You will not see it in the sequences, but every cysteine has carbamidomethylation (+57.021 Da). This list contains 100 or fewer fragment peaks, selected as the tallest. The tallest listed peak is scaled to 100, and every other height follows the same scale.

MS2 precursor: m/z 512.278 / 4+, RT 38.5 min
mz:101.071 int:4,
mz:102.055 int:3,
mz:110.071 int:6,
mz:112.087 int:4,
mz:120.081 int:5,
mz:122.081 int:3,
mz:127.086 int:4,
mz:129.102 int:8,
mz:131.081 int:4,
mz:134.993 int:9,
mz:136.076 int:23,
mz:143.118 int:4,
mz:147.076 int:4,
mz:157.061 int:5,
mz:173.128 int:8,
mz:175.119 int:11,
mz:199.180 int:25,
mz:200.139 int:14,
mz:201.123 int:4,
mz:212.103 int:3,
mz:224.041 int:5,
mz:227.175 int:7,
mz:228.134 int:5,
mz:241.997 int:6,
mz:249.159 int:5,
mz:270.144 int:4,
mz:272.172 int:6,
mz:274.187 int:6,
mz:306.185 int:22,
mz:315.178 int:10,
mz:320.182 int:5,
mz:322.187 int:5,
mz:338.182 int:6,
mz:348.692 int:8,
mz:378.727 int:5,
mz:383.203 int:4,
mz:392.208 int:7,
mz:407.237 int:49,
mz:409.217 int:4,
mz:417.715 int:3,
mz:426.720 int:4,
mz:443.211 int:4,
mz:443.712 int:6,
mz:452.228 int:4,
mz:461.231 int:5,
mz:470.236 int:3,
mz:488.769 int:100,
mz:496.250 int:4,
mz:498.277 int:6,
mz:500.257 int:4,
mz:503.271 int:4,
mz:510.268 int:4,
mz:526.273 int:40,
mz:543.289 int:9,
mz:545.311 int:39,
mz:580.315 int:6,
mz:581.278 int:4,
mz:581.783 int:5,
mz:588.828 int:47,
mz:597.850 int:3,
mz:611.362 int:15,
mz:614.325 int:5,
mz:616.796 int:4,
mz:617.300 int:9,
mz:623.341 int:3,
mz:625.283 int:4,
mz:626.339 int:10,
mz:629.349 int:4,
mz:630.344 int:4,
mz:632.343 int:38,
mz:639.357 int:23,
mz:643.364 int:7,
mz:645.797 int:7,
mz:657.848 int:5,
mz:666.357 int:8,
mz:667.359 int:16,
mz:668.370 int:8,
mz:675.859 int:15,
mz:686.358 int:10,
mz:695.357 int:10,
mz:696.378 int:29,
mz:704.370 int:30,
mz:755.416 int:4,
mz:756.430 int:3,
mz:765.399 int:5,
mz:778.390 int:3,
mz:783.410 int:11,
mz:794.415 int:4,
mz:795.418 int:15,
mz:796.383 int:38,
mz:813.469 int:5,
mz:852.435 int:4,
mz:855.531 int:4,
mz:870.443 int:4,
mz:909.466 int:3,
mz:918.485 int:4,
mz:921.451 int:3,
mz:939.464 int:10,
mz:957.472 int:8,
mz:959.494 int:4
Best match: SARPGGLGSSSLYGLGASRPR [99%]
PTMs: none
Molecular formula: C86H144N30O28
Calculated mass: 2045.0766 Da
From protein: Keratin, type II cytoskeletal 7 (KRT7, P08729)
Position in protein: 28-48
Species: Homo sapiens
Observed mass: 2045.083 Da
Order not shown by the fragments: S1-R3, P4-G6, G16-R19
Labelled peaks:
- y(1), 175.12
- y(2), 272.17
- y(6), 643.36
- y(6)^2, 322.19
- y(7)^2, 378.73
- y(8), 813.47
- y(8)^2, 407.24
- y(9)^2, 488.77
- y(10)^2, 545.31
- y(11)^2, 588.83
- y(12)^2, 632.34
- y(13)^2, 675.86
- y(14)^2, 704.37
- b(3), 315.18
- b(6), 526.27
- b(7), 639.36
- b(7)^2, 320.18
- b(8), 696.38
- b(8)^2, 348.69
- b(9), 783.41
- b(9)^2, 392.21
- b(10), 870.44
- b(11), 957.47
- y(4)-NH3, 498.28
- y(6)-NH3, 626.34
- y(11)-NH3^2, 580.32
- y(12)-H2O^2, 623.34
- b(5)-NH3, 452.23
- b(9)-H2O, 765.40
- b(9)-H2O^2, 383.20
- b(10)-H2O, 852.44
- b(10)-H2O^2, 426.72
- b(11)-H2O, 939.46
- b(11)-H2O^2, 470.24
- a(2), 131.08
- a(7), 611.36
- a(9), 755.42
- SL-CO internal, 173.13
- SL internal, 201.12
- PGG internal, 212.10
- GGL internal, 228.13
- imm R-NH3, 112.09
- imm Y, 136.08

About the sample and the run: Sample species: Homo sapiens. The sample: run type: fraction series; material: ureter tissue; clinical group: healthy; extract: whole tissue protein extract, OFFGel isoelectric focusing prefractionation, tryptic digest; method: Q Exactive, 120 min reversed-phase gradient, DDA; fraction: OFFGel fraction 4. Which fragmentation method? HCD.